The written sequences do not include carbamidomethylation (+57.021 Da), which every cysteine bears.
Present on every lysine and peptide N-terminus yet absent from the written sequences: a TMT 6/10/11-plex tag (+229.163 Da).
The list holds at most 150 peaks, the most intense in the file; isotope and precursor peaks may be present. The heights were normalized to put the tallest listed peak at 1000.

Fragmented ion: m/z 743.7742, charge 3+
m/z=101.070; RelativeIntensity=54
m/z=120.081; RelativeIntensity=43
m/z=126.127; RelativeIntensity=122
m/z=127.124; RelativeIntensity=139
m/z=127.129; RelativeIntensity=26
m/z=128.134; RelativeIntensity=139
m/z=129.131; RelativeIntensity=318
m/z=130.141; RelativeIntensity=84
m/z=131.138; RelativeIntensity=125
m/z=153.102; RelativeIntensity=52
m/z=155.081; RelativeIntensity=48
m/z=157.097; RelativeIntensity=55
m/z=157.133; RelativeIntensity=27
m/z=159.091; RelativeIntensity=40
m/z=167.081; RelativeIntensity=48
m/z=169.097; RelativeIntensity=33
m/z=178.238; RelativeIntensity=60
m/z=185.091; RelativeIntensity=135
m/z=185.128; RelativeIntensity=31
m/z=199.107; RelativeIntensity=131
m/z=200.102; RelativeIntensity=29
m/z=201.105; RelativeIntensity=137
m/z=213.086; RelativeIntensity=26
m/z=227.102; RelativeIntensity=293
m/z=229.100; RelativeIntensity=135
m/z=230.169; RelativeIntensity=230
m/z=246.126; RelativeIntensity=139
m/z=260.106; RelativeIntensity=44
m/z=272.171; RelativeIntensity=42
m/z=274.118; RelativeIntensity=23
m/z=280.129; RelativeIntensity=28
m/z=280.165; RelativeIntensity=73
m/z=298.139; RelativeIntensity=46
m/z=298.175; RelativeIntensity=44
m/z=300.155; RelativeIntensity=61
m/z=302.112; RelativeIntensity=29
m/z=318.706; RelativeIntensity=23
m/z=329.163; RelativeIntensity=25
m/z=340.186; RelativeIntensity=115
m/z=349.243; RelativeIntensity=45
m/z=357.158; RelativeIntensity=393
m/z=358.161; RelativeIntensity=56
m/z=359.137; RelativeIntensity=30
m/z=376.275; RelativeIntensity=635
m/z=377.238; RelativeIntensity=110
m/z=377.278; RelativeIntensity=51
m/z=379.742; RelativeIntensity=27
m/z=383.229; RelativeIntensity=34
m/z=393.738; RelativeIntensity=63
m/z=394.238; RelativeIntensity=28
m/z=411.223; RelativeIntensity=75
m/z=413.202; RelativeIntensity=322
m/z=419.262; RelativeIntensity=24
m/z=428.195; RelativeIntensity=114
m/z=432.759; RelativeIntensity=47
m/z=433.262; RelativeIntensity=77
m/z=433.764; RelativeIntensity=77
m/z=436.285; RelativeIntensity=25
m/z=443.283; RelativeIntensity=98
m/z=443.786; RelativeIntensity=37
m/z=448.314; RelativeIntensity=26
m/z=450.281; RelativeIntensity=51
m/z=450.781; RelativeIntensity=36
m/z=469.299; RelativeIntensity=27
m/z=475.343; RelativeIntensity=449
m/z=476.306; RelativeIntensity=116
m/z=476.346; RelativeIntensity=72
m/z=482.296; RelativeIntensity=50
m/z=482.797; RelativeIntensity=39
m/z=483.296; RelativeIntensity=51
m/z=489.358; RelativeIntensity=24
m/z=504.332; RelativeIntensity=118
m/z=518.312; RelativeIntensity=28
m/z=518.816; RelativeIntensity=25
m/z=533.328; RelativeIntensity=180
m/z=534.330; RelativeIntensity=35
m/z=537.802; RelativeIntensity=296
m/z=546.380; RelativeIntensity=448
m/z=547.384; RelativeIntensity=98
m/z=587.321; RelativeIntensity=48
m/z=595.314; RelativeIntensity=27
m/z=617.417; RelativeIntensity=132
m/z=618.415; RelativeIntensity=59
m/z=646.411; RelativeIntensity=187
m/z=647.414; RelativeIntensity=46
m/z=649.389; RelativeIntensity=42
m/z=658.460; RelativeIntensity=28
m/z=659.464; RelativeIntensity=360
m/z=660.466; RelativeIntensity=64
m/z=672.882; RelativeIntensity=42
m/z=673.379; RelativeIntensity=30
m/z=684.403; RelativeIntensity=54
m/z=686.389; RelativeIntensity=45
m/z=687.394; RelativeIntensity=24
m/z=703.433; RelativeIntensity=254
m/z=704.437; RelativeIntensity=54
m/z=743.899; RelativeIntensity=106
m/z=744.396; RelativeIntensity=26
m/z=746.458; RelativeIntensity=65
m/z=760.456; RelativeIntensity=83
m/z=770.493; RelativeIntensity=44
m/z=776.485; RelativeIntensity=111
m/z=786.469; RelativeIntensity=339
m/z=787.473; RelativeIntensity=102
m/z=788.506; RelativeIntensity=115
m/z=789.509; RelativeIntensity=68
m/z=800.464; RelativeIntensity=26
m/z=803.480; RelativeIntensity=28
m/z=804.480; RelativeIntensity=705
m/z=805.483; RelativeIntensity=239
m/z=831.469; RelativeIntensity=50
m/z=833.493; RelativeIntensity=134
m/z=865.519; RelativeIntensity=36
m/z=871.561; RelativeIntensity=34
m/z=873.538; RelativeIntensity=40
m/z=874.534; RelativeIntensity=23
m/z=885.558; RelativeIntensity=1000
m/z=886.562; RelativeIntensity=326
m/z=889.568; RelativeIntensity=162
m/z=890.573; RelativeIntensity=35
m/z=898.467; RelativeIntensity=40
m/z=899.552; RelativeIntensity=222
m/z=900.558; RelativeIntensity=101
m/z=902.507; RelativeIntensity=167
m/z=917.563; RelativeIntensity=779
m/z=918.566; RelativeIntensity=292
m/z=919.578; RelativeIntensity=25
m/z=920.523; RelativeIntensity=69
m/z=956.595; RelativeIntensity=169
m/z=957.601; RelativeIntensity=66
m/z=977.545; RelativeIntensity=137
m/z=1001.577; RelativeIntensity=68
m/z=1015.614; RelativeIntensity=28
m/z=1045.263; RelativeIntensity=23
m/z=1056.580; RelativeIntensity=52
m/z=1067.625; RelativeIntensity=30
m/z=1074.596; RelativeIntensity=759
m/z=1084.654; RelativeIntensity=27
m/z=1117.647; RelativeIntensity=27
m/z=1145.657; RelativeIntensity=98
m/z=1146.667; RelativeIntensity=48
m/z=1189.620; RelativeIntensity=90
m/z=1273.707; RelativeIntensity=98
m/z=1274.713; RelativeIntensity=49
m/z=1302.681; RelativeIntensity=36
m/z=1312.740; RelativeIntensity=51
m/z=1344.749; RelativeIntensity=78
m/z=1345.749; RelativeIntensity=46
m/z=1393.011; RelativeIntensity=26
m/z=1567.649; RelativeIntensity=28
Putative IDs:
1. FVGLGTLPMQAPELAVK, probability 0.99
Molecular formula: C98[13C]8H175N21[15N]2O26S
Theoretical neutral mass: 2228.3008 Da
Error: -0.0 ppm
Intensity explained: 70%
Backbone bonds with an ion: 15 of 16
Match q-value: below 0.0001
Protein match: 2-amino-3-carboxymuconate-6-semialdehyde decarboxylase (ACMSD, A0ABI7Y5Y0)
Location: 111-127
Protein's organism: Felis catus
Observed mass: 2228.301 Da
Order not fixed by the main ion series: P8-M9
Peak labels: {"376.275": "y1", "475.343": "y2", "546.380": "y3", "659.464": "y4", "788.506": "y5", "885.558": "y6", "443.283": "y6 2+", "956.595": "y7", "1084.654": "y8", "1312.740": "y10", "377.238": "b1", "476.306": "b2", "533.328": "b3", "646.411": "b4", "703.433": "b5", "804.480": "b6", "917.563": "b7", "1145.657": "b9", "1273.707": "b10", "1344.749": "b11", "770.493": "y5-H2O", "1067.625": "y8-NH3", "786.469": "b6-H2O", "899.552": "b7-H2O", "349.243": "a1", "448.314": "a2", "618.415": "a4", "776.485": "a6", "889.568": "a7", "157.097": "internal VG", "157.133": "internal LA-CO", "169.097": "internal AP", "185.128": "internal LA", "199.107": "internal PE-CO", "200.102": "internal QA", "201.105": "internal PM-CO", "227.102": "internal PE", "229.100": "internal PM", "260.106": "internal MQ", "280.129": "internal APE-H2O", "298.139": "internal APE", "340.186": "internal PEL", "357.158": "internal PMQ", "411.223": "internal APEL", "428.195": "internal PMQA", "101.070": "imm(Q)", "120.081": "imm(F)", "230.169": "whole tag", "126.127": "tag reporter", "127.124": "tag reporter", "127.129": "tag reporter", "128.134": "tag reporter", "129.131": "tag reporter", "130.141": "tag reporter", "131.138": "tag reporter", "358.161": "internal PMQ isotope", "377.278": "y1 isotope", "443.786": "y6 2+ isotope", "476.346": "y2 isotope", "534.330": "b3 isotope", "547.384": "y3 isotope", "647.414": "b4 isotope", "660.466": "y4 isotope", "704.437": "b5 isotope", "787.473": "b6-H2O isotope", "789.509": "y5 isotope", "805.483": "b6 isotope", "886.562": "y6 isotope", "890.573": "a7 isotope", "900.558": "b7-H2O isotope", "918.566": "b7 isotope", "957.601": "y7 isotope", "1146.667": "b9 isotope", "1274.713": "b10 isotope", "1345.749": "b11 isotope"}

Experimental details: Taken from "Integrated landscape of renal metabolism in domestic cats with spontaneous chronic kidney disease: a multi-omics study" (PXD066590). Sampled organism(s): Felis catus. Sample details: material: kidney cortex. The enzyme used for digestion was trypsin. Tandem mass spectra were obtained on Orbitrap Fusion Lumos.